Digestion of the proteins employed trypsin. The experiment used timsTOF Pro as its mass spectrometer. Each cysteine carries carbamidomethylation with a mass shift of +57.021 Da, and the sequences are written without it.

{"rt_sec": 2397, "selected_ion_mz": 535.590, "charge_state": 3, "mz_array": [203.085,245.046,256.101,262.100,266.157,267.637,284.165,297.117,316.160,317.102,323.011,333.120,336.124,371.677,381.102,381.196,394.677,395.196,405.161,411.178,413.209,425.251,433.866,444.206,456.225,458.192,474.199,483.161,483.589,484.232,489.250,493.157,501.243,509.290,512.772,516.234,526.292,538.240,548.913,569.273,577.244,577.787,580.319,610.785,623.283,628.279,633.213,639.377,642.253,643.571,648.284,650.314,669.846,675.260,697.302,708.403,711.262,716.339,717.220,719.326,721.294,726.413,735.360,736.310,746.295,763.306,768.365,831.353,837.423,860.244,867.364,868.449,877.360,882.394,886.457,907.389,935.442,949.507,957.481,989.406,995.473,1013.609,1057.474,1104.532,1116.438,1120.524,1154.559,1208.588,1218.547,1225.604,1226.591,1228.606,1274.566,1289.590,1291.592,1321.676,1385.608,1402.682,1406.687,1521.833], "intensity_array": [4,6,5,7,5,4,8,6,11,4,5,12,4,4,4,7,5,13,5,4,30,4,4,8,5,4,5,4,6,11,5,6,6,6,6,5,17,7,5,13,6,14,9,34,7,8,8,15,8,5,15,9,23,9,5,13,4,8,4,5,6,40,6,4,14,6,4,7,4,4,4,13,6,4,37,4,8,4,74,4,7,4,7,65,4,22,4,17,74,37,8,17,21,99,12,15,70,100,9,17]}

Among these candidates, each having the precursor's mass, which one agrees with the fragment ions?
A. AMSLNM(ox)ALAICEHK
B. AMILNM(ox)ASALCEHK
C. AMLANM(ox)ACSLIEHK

C, namely AMLANM(ox)ACSLIEHK. Matched ions (b and y): 3 for A, 4 for B and 14 for C.

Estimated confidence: secure
Peak annotations: 203.085 (b2), 333.120 (int. ANM(ox)), 395.196 (y3-H2O), 413.209 (y3), 484.232 (b5-NH3), 501.243 (b5), 526.292 (y4), 639.377 (y5), 648.284 (b6), 708.403 (y6-H2O), 719.326 (b7), 726.413 (y6), 868.449 (y7-H2O), 886.457 (y7), 957.481 (y8), 1104.532 (y9), 1154.559 (y10-CH4SO), 1218.547 (y10), 1225.604 (y11-CH4SO), 1289.590 (y11), 1402.682 (y12)